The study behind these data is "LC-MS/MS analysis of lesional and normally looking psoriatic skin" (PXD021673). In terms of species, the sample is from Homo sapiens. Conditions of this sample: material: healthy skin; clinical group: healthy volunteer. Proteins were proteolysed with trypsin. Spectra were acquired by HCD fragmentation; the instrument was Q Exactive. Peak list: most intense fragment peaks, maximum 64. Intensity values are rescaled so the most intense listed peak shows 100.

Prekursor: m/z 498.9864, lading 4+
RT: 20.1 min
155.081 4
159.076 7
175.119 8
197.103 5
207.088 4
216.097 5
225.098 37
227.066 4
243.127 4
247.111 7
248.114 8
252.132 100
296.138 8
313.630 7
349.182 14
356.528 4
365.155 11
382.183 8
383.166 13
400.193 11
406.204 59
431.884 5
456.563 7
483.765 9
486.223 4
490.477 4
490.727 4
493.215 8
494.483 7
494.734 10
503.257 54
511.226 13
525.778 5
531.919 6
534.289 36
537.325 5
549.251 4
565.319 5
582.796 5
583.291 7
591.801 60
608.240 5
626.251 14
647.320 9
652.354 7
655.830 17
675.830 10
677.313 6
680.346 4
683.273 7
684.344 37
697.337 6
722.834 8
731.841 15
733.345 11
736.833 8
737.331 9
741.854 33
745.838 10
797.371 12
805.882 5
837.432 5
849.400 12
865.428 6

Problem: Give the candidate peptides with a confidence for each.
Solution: HSASQDGQDTIRGHPGSSR
Probability: 0.99

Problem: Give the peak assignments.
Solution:
- 252.132: y5++
- 591.801: y11++
- 406.204: y4
- 503.257: y5
- 684.344: y13++
- 225.098: b2
- 534.289: y10++
- 741.854: y14++
- 655.830: y12++
- 626.251: b6
- 349.182: y3
- 383.166: b4
- 511.226: b5
- 849.400: y16++
- 797.371: y15-NH3++
- 733.345: y14-NH3++
- 365.155: b4-H2O
- 675.830: y13-NH3++
- 745.838: b14++
- 494.734: prec-NH3++++
- 737.331: b14-NH3++
- 483.765: y9++
- 647.320: y12-NH3++
- 175.119: y1
- 493.215: b5-H2O
- 296.138: b3
- 736.833: b14-H2O++
- 313.630: b6++
- 494.483: prec-H2O++++
- 159.076: int SA
- 683.273: b7
- 456.563: y13+++
- 247.111: b5-H2O++
- 583.291: y11-NH3++
- 697.337: y7
- 677.313: b13++
- 197.103: a2
- 805.882: y15++
- 608.240: b6-H2O
- 582.796: y11-H2O++
- 216.097: int SQ
- 525.778: y10-NH3++
- 155.081: int PG
- 243.127: y5-H2O++
- 356.528: y10+++
- 207.088: b2-H2O

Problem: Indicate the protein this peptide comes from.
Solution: Filaggrin (FLG, P20930), residues 831 to 849.